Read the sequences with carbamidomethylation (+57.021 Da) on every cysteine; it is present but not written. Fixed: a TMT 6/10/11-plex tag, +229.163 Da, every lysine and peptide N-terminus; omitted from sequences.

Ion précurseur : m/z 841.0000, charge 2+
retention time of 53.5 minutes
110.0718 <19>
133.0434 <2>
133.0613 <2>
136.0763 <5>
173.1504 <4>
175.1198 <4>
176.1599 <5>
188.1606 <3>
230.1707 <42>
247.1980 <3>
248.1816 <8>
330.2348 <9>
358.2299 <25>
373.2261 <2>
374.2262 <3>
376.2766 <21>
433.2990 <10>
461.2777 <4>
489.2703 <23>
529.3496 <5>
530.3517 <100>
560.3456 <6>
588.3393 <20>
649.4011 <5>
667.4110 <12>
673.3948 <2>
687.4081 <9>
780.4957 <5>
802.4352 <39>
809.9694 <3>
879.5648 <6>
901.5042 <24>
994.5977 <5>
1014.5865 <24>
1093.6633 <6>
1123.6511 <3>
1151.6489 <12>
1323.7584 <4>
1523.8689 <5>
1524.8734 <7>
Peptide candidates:
* QMVVDVLHPGK, 0.99
Mods: only the fixed ones; Theoretical neutral mass: 1679.9798 Da; Precursor error: +3.3 ppm; Intensity explained: 87%; Bonds covered: 10 of 10; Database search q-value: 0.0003; From protein: 40S ribosomal protein S24 (RPS24, A0A669EQP2); Residues: 22-32; Organism: Oreochromis niloticus; Order not shown by the fragments: none
Interpreted peaks:
- 376.28: y1
- 433.30: y2
- 530.35: y3
- 667.41: y4
- 780.50: y5
- 879.56: y6
- 994.60: y7
- 1093.66: y8
- 1323.76: y10
- 358.23: b1
- 489.27: b2
- 588.34: b3
- 687.41: b4
- 802.44: b5
- 901.50: b6
- 1014.59: b7
- 1151.65: b8
- 649.40: y4-H2O
- 330.23: a1
- 461.28: a2
- 560.35: a3
- 1123.65: a8
- 110.07: imm. H
- 230.17: tag ion

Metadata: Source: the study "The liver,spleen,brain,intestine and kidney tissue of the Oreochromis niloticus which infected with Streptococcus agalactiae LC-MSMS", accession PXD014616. Sampled organism(s): Oreochromis niloticus niloticus. Peptides were generated by digestion with trypsin. Spectra were recorded on Q Exactive using HCD fragmentation.